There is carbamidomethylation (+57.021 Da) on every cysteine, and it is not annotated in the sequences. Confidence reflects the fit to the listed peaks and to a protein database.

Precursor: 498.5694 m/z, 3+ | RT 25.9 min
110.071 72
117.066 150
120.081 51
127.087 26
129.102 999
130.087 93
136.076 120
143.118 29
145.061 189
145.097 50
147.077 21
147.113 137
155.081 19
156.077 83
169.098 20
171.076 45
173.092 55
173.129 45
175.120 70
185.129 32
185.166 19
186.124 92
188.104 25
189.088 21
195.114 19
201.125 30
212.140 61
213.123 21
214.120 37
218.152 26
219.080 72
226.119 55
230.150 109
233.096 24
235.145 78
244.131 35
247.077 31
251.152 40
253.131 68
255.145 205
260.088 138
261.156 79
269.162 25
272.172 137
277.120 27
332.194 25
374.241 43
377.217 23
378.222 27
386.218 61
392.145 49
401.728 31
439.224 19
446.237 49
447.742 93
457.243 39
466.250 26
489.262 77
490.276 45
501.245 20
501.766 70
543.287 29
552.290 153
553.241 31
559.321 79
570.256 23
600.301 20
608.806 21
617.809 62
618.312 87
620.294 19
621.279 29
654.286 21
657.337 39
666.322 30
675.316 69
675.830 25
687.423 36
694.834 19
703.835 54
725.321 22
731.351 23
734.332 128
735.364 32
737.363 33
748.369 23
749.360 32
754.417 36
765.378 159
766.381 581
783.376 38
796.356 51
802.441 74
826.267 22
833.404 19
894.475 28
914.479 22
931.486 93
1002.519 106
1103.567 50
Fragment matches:
ion	m/z
y1	147.113
y2	218.152
y3	332.194
y4	446.237
y5	559.321
y6	687.423
y7	802.441
y7++	401.728
y8	931.486
y8++	466.250
y9	1002.519
y9++	501.766
y10	1103.567
y10++	552.290
y11++	617.809
y12++	675.316
y13++	703.835
b2	145.061
b3	260.088
y1-H2O	129.102
y1-NH3	130.087
y2-NH3	201.125
y8-H2O++	457.243
y10-H2O++	543.287
y11-H2O++	608.806
y12-H2O++	666.322
y13-H2O++	694.834
a2	117.066
Possible sequences:
#1 SGDMTAEDKLNNAK [very strong, 99%]
Modifications: none | Monoisotopic mass: 1492.6828 Da | Precursor error: +2.4 ppm | Matched intensity: 42% | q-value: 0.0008 | Taxon: Danio rerio | Stretches of unproven order: none
Probably mixed in: TKFEDLNK/2 at m/z 497.76, with b2 230.150, y2 261.156, y3 374.241, b3 377.217, y5 618.312, y6 765.378

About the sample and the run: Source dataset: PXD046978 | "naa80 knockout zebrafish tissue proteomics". Biological source: Danio rerio. Sample conditions: material: gut; genotype: wild type. Digestion enzyme: trypsin. Instrument: Orbitrap Exploris 480 (fragmentation by HCD).